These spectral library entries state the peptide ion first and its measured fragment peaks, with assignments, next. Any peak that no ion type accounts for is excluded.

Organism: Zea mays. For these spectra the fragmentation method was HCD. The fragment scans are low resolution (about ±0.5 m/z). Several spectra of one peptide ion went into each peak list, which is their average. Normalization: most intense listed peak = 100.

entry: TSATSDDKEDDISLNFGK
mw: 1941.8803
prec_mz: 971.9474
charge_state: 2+
MZ	Relative intensity	label
147.2	48	y1
171.0	57	b2-H2O
204.1	59	y2
242.2	28	b3-H2O
343.2	27	b4-H2O
351.2	76	y3
430.2	36	b5-H2O
448.4	25	b5
465.3	56	y4
665.4	69	y6
678.4	28	b7
778.6	38	y7
878.1	43	y16++
893.5	37	y8
921.8	34	y17++
963.2	100	parent-H2O++
1008.6	30	y9
1050.5	29	b10
1137.7	40	y10
1165.5	32	b11
1265.6	42	y11
1278.7	27	b12
1380.8	37	y12
1381.8	27	y12 isotope
END
Reliability: near certain, 99%